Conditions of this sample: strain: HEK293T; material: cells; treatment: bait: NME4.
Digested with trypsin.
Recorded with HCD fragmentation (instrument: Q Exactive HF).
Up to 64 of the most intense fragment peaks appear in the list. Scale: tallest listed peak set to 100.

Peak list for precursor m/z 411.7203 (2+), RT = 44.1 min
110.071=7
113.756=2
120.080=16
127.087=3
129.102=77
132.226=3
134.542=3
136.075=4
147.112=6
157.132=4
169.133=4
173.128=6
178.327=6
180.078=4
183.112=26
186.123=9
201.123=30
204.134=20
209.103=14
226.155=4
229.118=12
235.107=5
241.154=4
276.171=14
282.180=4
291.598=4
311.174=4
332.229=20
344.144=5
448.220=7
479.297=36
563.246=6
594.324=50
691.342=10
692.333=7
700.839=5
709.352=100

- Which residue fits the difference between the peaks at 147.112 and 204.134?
  Observed 57.022, residue mass 57.021, matched to glycine (G).

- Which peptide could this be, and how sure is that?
  #1 LDDFKGK [almost certain, 99%]

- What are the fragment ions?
  120.080 = imm. F, 129.102 = y1-H2O, 147.112 = y1, 186.123 = y2-H2O, 201.123 = a2, 204.134 = y2, 229.118 = b2, 276.171 = int(FK), 332.229 = y3, 344.144 = b3, 448.220 = int(DFKG), 479.297 = y4, 594.324 = y5, 691.342 = y6-H2O, 709.352 = y6

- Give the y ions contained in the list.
  y1, y2, y3, y4, y5 and y6.